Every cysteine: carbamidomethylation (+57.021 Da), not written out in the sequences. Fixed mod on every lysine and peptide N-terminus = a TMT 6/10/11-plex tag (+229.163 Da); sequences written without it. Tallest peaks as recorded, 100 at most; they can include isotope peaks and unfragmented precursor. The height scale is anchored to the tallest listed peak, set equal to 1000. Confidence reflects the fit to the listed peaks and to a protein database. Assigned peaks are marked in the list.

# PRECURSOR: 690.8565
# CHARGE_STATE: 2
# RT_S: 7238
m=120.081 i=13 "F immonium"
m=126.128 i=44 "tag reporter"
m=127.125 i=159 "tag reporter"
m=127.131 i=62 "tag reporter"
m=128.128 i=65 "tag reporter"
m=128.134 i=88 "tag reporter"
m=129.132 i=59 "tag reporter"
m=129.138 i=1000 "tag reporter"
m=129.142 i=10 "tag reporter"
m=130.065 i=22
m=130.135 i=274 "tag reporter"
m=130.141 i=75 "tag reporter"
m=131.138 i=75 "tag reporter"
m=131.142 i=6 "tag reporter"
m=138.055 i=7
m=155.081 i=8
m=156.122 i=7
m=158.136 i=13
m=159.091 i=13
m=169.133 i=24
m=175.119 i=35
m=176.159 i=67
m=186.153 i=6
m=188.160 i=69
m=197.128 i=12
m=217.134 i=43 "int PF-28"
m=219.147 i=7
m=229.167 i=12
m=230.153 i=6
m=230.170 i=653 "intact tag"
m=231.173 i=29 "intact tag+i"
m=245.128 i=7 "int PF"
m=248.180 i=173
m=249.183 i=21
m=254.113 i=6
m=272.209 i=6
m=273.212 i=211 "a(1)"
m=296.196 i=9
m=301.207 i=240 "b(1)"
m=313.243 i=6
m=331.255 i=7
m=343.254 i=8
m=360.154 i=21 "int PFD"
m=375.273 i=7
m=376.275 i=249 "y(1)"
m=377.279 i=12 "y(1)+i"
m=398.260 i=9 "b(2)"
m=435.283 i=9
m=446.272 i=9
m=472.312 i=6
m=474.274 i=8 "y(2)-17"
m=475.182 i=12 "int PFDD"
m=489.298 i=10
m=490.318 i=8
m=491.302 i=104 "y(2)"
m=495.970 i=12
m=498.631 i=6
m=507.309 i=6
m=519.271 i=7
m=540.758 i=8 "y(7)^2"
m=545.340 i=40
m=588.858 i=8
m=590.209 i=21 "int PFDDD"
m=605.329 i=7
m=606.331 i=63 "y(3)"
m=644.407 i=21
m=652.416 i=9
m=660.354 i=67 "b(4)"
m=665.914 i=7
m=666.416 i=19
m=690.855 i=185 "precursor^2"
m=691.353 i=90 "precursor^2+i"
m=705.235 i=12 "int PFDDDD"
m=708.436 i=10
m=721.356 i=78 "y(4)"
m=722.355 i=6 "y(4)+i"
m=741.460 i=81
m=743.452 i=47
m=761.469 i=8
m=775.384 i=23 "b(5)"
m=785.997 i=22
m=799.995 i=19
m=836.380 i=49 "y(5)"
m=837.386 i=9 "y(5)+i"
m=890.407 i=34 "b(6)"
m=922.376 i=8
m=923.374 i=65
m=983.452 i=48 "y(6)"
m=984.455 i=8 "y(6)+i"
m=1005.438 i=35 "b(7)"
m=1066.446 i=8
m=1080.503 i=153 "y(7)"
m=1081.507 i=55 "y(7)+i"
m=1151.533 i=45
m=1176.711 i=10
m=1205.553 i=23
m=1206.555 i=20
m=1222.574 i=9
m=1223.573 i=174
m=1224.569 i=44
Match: APFDDDDK (prob. 99%)
Elemental formula: C55[13C]8H95N11[15N]2O21
Error: +0.7 ppm
Share of listed intensity explained: 77%
Measured neutral mass: 1379.698 Da

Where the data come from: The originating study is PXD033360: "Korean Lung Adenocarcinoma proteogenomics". Organism: Homo sapiens. Conditions of this sample: material: lung tissue; clinical group: never-smoker lung adenocarcinoma without EGFR or ALK alteration; extract: tryptic peptides, high-pH reversed-phase fraction, global proteome; fraction: 20. Digest: trypsin. Fragmentation by HCD; spectra measured on Q Exactive.